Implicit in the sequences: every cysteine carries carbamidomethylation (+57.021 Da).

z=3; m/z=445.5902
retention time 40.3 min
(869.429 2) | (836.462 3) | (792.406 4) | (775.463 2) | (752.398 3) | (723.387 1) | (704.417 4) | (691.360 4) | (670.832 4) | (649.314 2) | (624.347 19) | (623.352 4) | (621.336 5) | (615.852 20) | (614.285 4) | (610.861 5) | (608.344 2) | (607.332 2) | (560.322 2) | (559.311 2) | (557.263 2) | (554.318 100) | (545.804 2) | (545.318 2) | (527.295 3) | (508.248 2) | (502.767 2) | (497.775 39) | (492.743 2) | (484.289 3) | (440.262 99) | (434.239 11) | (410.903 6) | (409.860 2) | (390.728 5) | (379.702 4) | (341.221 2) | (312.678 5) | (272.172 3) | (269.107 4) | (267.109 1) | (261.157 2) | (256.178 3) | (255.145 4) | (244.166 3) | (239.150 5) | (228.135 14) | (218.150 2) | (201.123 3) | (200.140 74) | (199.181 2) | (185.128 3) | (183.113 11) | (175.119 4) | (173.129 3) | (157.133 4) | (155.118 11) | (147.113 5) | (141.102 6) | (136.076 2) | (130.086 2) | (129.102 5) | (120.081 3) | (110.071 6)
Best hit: NILDVRPPASPR
ID confidence: near certain, 99%
Other possibilities: none
Mods: none
Elemental formula: C58H99N19O17
Calculated mass: 1333.7466 Da
Precursor error: +1.6 ppm
Backbone bonds with an ion: 9 of 11
Taxon: Mus musculus
Measured neutral mass: 1333.749 Da
Order not shown by the fragments: P8-S10
Fragment matches:
175.119  y1
200.140  a2
228.135  b2
255.145  y2-NH3
256.178  int VR
272.172  y2
312.678  y6++
341.221  b3
390.728  y7++
440.262  y8++
484.289  int LDVR
497.775  y9++
527.295  y5
545.318  y10-H2O++
545.804  y10-NH3++
554.318  y10++
610.861  y11++
624.347  y6

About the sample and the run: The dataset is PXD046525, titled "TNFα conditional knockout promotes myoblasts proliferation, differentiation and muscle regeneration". Sampled organism(s): Mus musculus. Conditions of this sample: material: primary myoblasts; genotype: floxed control (Tnf flox); time: 2 days differentiation; extract: nuclear protein fraction. Protease: trypsin. Instrument = Orbitrap Exploris 480; fragmentation = HCD.